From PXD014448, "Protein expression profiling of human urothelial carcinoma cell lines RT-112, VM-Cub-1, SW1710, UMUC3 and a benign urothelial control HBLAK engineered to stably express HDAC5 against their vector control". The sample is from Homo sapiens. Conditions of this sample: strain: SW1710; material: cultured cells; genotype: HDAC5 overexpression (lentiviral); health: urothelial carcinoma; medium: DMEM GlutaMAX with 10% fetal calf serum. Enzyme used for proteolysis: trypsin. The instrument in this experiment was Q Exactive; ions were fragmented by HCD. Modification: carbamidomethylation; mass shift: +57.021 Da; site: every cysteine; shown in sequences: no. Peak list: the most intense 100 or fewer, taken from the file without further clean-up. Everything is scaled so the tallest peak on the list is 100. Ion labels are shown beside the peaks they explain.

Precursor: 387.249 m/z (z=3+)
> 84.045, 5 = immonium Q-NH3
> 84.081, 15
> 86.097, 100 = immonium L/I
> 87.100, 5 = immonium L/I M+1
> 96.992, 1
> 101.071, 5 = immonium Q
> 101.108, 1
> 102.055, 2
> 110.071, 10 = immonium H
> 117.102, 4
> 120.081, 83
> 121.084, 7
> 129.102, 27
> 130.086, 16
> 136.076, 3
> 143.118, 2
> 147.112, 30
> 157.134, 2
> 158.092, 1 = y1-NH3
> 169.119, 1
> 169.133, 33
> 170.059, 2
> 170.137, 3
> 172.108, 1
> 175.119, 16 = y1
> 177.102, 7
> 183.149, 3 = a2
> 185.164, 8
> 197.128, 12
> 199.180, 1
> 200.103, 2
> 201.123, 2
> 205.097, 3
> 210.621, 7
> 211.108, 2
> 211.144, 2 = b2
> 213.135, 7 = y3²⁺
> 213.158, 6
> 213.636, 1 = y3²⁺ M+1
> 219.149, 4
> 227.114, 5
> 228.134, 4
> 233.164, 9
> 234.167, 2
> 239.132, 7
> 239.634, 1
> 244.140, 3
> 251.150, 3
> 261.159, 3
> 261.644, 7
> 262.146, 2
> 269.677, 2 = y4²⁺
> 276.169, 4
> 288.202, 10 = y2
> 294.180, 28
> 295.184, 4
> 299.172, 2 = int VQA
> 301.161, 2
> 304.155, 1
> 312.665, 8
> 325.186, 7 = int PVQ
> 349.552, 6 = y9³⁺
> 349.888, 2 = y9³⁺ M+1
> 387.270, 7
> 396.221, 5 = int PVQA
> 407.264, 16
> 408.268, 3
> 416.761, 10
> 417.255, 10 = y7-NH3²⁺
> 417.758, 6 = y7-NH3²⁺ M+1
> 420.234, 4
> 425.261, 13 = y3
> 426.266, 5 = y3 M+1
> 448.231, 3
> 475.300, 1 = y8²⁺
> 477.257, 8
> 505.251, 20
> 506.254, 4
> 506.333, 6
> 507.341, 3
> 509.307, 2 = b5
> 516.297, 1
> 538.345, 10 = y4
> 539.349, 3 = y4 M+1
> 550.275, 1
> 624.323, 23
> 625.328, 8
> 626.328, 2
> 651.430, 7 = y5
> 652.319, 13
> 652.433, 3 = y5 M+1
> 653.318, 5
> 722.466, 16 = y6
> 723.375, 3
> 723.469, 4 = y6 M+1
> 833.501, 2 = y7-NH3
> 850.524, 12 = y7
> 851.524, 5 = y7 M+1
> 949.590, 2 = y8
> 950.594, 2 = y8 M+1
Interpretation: IPVQALLHLR
ID confidence: 0.99
Competing matches: nothing close
Elemental formula: C54H94N16O12; Matched intensity: 36%; Bonds covered: 9 of 9; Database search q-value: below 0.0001; Protein match: Guanine nucleotide-binding protein-like 1 (GNL1, P36915); Organism: Homo sapiens